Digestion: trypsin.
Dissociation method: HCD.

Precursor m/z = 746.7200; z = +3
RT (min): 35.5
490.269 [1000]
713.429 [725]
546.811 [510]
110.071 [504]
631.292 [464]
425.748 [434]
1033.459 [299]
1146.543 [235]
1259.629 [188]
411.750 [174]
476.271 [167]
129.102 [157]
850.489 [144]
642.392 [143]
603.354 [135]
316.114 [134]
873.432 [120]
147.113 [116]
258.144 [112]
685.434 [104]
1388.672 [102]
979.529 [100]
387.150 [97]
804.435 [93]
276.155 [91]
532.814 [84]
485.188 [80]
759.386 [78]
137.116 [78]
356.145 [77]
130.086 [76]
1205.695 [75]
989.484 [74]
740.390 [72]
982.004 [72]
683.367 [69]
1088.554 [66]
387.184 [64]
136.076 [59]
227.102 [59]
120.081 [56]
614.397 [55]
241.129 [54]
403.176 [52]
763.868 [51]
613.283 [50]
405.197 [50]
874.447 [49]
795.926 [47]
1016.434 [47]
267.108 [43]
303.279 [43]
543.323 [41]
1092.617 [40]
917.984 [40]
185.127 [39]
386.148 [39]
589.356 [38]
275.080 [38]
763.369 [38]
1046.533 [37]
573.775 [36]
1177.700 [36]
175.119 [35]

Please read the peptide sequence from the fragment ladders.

In neutral form, the 3+ precursor at m/z 746.7200 has a mass of 2237.138 Da.

y series, C-terminal end first, starting from the mass of water plus a proton (19.018):
y1 147.113: +128.095 = K
y2 276.155: +129.042 = E
y3 405.197: +129.042 = E
y5 631.292: +226.095 = a gap that could be E + P
y6 759.386: +128.094 = K
y7 873.432: +114.046 = N
y8 1033.459: +160.027 = C(+57.02)
y9 1146.543: +113.084 = L/I
y10 1259.629: +113.086 = L/I
y11 1388.672: +129.043 = E
Mass difference, last y ion to MH+: 849.47 = an open gap

b ions in order from the N-terminus, measured from a proton (1.007):
b(n) 543.323: +542.316 = an open gap
b(n) 642.392: +99.069 = V
b(n) 713.429: +71.037 = A
b(n) 850.489: +137.060 = H
b(n) 979.529: +129.040 = E
b(n) 1092.617: +113.088 = L/I
b(n) 1205.695: +113.078 = L/I

Partial sequence: <542.316>VAHELLC[Carbamidomethyl]NK<226.095>EEK. Any L could be I.

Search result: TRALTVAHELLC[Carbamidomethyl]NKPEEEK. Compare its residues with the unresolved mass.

Gap 542.316 -> TRALT (542.318)
Gap 226.095 -> PE (226.095)
Peptide mass: 2237.147 Da (calculated).

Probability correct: 0.99
Matched peaks:
imm(H): 110.071
y1-H2O: 129.102
y1-NH3: 130.086
y1: 147.113
int. AL: 185.127
int. PE: 227.102
b2-NH3: 241.129
y2-H2O: 258.144
int. HE: 267.108
int. C[Carbamidomethyl]N: 275.080
y2: 276.155
int. PEE: 356.145
y3-H2O: 387.184
int. C[Carbamidomethyl]NK: 403.176
y3: 405.197
b8^2: 425.748
int. PEEE: 485.188
b9^2: 490.269
b5: 543.323
b10^2: 546.811
y9^2: 573.775
b11^2: 603.354
y5-H2O: 613.283
a6: 614.397
y5: 631.292
b6: 642.392
b12^2: 683.367
a7: 685.434
b7: 713.429
b13^2: 740.390
y6: 759.386
y12^2: 763.369
y12^2 iso1: 763.868
b14-NH3^2: 795.926
b14^2: 804.435
b8: 850.489
y7: 873.432
b9: 979.529
b17^2: 982.004
y8-NH3: 1016.434
y8: 1033.459
b18^2: 1046.533
b10: 1092.617
y9: 1146.543
a11: 1177.700
b11: 1205.695
y10: 1259.629
y11: 1388.672